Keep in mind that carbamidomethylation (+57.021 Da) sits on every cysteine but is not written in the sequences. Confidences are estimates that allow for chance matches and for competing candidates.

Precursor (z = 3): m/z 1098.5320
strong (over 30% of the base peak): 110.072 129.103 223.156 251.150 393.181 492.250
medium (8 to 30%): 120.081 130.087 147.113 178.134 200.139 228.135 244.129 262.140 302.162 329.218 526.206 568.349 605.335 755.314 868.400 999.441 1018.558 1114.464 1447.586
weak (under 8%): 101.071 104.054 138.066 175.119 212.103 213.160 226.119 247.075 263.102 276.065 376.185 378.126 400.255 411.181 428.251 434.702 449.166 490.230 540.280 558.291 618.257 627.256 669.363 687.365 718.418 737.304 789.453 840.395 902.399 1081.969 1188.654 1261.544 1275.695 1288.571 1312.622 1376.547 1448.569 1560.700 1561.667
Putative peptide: HICDTQLMDFDALKDSQSGLGTAALIVMDK - confident
PTMs: only the fixed ones | Molecular formula: C140H229N37O48S3 | Monoisotopic mass: 3292.5778 Da | Backbone bonds with an ion: 24 of 29 | Protein match: NADH-ubiquinone oxidoreductase 51 kDa subunit, mitochondrial (nuo-51, P24917) | Organism: Neurospora crassa | Neutral mass: 3292.574 Da | Residues the ladder does not order: H1-I2, K14-D15, S16-Q17, G21-A23
Peak assignments: 101.07 immonium Q, 104.05 immonium M, 110.07 immonium H, 120.08 immonium F, 129.10 y1-H2O, 130.09 y1-NH3, 147.11 y1, 213.16 int. IV, 223.16 a2, 228.14 int. GLG, 244.13 y2-H2O, 247.08 int. MD, 251.15 b2, 262.14 y2, 263.10 int. DF, 276.07 int. CD, 393.18 y3, 411.18 b3, 428.25 int. DALK, 434.70 b7²⁺, 449.17 int. DFDA, 492.25 y4, 526.21 b4, 605.34 y5, 627.26 b5, 718.42 y6, 737.30 b6-H2O, 755.31 b6, 789.45 y7, 868.40 b7, 902.40 b15²⁺, 999.44 b8, 1018.56 y10, 1081.97 b19²⁺, 1114.46 b9, 1188.65 y12, 1261.54 b10, 1275.70 y13, 1288.57 b24²⁺, 1376.55 b11, 1447.59 b12, 1560.70 b13

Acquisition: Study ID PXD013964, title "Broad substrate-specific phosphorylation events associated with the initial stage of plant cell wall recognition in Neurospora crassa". Organism: Neurospora crassa. The sample: strain: FGSC 2489; genotype: wild type; medium: Vogel's salts, pre-grown on 2% sucrose; treatment: D-galacturonic acid + L-rhamnose; dose: 1 mM each; time: 2 minute. The peptides result from digestion with trypsin. Acquired on Q Exactive.